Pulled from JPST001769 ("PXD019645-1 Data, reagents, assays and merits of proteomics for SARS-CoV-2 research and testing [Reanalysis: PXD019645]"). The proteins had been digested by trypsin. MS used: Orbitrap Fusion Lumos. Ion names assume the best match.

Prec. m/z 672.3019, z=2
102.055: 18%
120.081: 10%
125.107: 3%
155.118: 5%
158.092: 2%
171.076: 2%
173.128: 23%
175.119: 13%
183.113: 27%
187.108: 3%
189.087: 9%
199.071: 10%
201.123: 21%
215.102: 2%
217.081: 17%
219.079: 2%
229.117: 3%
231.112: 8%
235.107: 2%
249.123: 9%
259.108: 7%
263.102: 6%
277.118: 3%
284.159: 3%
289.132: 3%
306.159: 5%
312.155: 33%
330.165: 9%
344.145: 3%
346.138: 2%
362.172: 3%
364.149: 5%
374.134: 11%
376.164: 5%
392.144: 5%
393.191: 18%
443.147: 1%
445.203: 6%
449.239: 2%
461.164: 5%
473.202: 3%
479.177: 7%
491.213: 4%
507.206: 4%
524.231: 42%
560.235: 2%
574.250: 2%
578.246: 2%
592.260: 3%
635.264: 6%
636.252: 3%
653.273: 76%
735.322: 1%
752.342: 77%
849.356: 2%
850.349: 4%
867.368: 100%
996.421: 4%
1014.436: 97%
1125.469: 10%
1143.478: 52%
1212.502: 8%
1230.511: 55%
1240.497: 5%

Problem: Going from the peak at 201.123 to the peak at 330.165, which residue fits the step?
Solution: The observed gap, 129.042, agrees with the residue mass of glutamate (E), 129.043.

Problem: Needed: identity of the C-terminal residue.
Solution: Arginine, i.e. R.

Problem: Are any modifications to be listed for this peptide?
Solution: No, nothing to report.

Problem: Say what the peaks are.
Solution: {"y1": 175.119, "y2": 306.159, "y3": 393.191, "y4": 524.231, "y5": 653.273, "y6": 752.342, "y7": 867.368, "y8": 1014.436, "y9": 1143.478, "y10": 1230.511, "b2": 201.123, "b3": 330.165, "b5": 592.260, "y1-NH3": 158.092, "y2-NH3": 289.132, "y3-NH3": 376.164, "y4-NH3": 507.206, "y5-H2O": 635.264, "y5-NH3": 636.252, "y6-NH3": 735.322, "y7-H2O": 849.356, "y7-NH3": 850.349, "y8-H2O": 996.421, "y9-H2O": 1125.469, "y10-H2O": 1212.502, "b2-H2O": 183.113, "b3-H2O": 312.155, "b5-H2O": 574.250, "a2": 173.128, "internal DV-CO": 187.108, "internal SE-CO": 189.087, "internal SE-H2O": 199.071, "internal DV": 215.102, "internal SE": 217.081, "internal MS": 219.079, "internal VE": 229.117, "internal FD-CO": 235.107, "internal EF-CO": 249.123, "internal EF-H2O": 259.108, "internal FD": 263.102, "internal EF": 277.118, "internal DVE": 344.145, "internal SEF-H2O": 346.138, "internal FDV": 362.172, "internal SEF": 364.149, "internal EFD-H2O": 374.134, "internal EFD": 392.144, "internal SEFD": 479.177, "internal EFDV": 491.213, "imm E": 102.055, "imm F": 120.081}

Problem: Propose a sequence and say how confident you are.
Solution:
1) LSEFDVEMSMR - 0.99

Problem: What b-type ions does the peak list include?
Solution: b2, b3 and b5.